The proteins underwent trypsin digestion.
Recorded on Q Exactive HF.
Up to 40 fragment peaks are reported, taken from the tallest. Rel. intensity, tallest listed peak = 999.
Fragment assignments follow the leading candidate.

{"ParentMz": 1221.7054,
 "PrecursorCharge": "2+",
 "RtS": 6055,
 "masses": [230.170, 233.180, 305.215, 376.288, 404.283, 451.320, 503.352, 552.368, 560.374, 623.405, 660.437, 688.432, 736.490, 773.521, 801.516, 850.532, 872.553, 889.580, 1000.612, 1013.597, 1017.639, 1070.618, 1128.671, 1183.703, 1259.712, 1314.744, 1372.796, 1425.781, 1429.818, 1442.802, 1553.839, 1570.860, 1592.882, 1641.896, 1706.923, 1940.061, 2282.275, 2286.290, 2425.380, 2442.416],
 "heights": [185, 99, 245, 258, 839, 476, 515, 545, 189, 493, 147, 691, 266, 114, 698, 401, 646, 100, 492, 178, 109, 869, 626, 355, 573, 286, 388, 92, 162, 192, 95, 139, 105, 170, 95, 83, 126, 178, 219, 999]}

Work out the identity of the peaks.
305.215 tag ion; 376.288 a_1; 404.283 b_1; 451.320 y_1; 503.352 b_2; 552.368 y_2; 560.374 b_3; 623.405 y_3; 660.437 a_4; 688.432 b_4; 736.490 y_4; 773.521 a_5; 801.516 b_5; 850.532 y_5; 872.553 b_6; 1000.612 b_7; 1013.597 y_6; 1070.618 y_7; 1128.671 b_8; 1183.703 y_8; 1259.712 b_9; 1314.744 y_9; 1372.796 b_10; 1425.781 y_10-NH3; 1429.818 b_11; 1442.802 y_10; 1553.839 y_11-NH3; 1570.860 y_11; 1592.882 b_12; 1641.896 y_12; 1706.923 b_13; 1940.061 y_15; 2442.416 parent

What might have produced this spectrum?
[TMTpro]-VVGQLAQQMIGYNLATK[TMTpro]
ID confidence: 0.99

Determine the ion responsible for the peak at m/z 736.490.
The ion y_4 accounts for m/z 736.490: the last 4 residues (LATK), charge 1+.